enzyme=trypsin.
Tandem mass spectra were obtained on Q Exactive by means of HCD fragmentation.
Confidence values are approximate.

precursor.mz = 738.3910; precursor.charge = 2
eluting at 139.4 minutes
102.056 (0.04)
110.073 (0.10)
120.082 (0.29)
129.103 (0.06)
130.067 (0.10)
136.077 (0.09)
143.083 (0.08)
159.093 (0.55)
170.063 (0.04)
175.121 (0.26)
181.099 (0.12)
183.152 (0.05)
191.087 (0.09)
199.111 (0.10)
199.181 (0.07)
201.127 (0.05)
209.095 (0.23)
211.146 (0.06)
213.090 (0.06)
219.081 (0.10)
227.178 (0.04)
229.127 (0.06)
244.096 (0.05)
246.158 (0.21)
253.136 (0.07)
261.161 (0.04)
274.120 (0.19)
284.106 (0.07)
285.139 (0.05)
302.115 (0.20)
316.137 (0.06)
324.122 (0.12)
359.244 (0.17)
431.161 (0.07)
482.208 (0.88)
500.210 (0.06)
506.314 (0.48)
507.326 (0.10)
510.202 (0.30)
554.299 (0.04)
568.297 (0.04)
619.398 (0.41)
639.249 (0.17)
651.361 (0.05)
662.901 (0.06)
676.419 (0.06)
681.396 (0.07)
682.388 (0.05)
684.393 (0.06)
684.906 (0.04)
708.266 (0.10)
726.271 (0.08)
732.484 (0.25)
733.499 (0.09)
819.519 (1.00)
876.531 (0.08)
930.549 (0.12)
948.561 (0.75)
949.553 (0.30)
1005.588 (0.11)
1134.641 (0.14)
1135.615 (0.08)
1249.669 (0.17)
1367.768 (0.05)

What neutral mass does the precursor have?
Subtract 1.00728 from the m/z and multiply the result by 2: 1474.767 Da.

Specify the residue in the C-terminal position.
Arginine, R.

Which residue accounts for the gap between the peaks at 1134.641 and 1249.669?
The gap amounts to 115.028; the matching residue is aspartate (D) at residue mass 115.027.

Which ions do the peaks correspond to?
819.519 y7; 948.561 y8; 159.093 imm W; 506.314 y4; 619.398 y5; 510.202 b4-18; 120.082 imm F; 175.121 y1; 732.484 y6; 209.095 b2-18; 246.158 y2; 302.115 internal-DW; 274.120 internal-DW-28; 639.249 b5-18; 1249.669 y10; 359.244 y3; 1134.641 y9; 324.122 b3-18; 930.549 y8-18; 199.111 a2; 199.181 internal-LI-28; 431.161 internal-DWE; 213.090 internal-PD; 201.127 internal-SL; 102.056 a1; 261.161 internal-IF; 227.178 internal-LI

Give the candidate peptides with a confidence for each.
#1 EPDWESLIFLAR	0.99

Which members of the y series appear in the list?
y1, y2, y3, y4, y5, y6, y7, y8, y9 and y10.